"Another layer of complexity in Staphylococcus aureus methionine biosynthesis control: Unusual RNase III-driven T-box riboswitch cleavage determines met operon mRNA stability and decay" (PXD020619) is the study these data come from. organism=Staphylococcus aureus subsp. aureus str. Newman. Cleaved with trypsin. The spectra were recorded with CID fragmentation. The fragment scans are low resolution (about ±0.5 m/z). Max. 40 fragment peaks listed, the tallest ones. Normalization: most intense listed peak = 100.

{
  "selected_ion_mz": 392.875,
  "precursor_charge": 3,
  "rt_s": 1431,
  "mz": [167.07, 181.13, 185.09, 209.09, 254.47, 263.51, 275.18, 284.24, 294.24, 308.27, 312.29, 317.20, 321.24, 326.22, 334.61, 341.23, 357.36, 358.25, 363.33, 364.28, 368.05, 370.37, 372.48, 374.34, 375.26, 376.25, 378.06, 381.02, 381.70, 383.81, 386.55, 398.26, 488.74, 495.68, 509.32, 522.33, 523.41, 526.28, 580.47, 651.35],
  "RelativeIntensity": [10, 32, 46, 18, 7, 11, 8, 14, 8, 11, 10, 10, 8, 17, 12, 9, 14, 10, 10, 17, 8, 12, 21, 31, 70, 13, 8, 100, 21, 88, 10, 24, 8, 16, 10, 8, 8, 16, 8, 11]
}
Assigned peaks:
308.27  b3
326.22  b6++
341.23  y3
398.26  y4
522.33  b5
526.28  y5
651.35  b6
Ranking: {"AVHLTEQGADK(+8)": "confident"}
Modifications: a heavy SILAC label on K11 | Intensity explained: 12% | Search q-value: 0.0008 | Neutral mass: 1175.603 Da | Residues the ladder does not order: A1-H3, L4-T5, A9-K11